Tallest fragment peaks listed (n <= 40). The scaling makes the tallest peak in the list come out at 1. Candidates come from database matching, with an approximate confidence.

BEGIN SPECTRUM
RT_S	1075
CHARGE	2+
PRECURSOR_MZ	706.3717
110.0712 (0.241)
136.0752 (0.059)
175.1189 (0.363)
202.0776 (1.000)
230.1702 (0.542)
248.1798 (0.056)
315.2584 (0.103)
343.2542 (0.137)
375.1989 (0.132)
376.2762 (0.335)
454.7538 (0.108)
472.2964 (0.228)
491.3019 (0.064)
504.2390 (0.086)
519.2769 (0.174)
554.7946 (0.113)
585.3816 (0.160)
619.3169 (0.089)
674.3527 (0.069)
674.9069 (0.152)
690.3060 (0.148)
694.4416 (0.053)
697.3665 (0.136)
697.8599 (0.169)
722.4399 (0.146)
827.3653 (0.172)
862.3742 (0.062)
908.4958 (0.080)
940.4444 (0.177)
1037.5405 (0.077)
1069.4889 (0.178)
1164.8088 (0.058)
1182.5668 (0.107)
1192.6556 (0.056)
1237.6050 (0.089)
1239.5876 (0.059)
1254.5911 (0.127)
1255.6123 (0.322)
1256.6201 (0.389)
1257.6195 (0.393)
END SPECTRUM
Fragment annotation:
230.1702 intact tag
175.1189 y1
110.0712 imm. H
472.2964 b2
1069.4889 y9
940.4444 y8
519.2769 b7²⁺
827.3653 y7
697.8599 precursor-NH3²⁺
585.3816 b3
690.3060 y6
722.4399 b4
343.2542 b1
697.3665 precursor-H2O²⁺
375.1989 y3
554.7946 b8²⁺
454.7538 b6²⁺
315.2584 a1
619.3169 b9²⁺
504.2390 y4
908.4958 b6
1037.5405 b7
694.4416 a4
Suggested sequence: [+229.1629]-LELHGEEAER, probability 99%
Modified residues: a TMT 6/10/11-plex tag on the N-terminus; Chemical formula: C57[13C]4H99N16[15N]O21; Calculated monoisotopic mass: 1410.7306 Da; Precursor error: -1.2 ppm; Explained intensity: 53%; Backbone bonds with an ion: 8 of 9; Source protein: Dihydrodipicolinate synthase family protein (EU348_07825, A0A411DL42); Precursor neutral mass: 1410.729 Da; Order not fixed by the main ion series: G5-E6

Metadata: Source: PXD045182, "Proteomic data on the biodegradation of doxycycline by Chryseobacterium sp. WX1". Species sampled: Chryseobacterium sp. P567. Sample conditions: strain: WX1; material: cells; time: 24 h; medium: doxycycline degradation medium. Peptides were produced with trypsin as the protease. Spectra were acquired by HCD fragmentation; the instrument was Orbitrap Exploris 480.